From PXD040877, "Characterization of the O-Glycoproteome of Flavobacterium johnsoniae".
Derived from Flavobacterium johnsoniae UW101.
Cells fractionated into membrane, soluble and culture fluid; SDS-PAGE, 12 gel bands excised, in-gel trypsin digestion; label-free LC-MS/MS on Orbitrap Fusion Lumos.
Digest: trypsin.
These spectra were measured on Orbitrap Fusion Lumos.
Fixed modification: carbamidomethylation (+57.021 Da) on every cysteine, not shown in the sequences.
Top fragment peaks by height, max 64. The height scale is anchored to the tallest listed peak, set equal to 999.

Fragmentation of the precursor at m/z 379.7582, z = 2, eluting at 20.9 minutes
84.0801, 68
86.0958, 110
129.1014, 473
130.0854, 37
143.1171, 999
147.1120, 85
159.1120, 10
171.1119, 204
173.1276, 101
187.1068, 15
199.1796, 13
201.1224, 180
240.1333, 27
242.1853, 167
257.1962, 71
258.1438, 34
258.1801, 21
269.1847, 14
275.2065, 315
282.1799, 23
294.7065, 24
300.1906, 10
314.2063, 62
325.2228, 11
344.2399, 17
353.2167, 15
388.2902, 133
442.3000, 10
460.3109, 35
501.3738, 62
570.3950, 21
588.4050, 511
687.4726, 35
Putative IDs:
  AVSLIKK, 90%
  AVSILKK, 5%
These differ only by I and L, which have the same mass.
Molecular formula: C35H67N9O9
Precursor error: -5.7 ppm
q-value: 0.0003
Stretches of unproven order: none
Annotation for the first candidate: 143.1171 a2; 588.4050 y5; 129.1014 y1-H2O; 275.2065 y2; 171.1119 b2; 201.1224 internal SL; 242.1853 internal IK; 388.2902 y3; 86.0958 imm(L/I); 173.1276 internal SL-CO; 147.1120 y1; 257.1962 y2-H2O; 84.0801 imm(K-NH3); 501.3738 y4; 314.2063 internal SLI; 130.0854 y1-NH3; 687.4726 y6; 258.1438 b3; 240.1333 b3-H2O; 294.7065 y5++; 282.1799 internal VSL-H2O; 258.1801 y2-NH3; 570.3950 y5-H2O; 344.2399 y6++; 187.1068 internal VS; 353.2167 b4-H2O; 300.1906 internal VSL; 159.1120 internal VS-CO; 442.3000 internal SLIK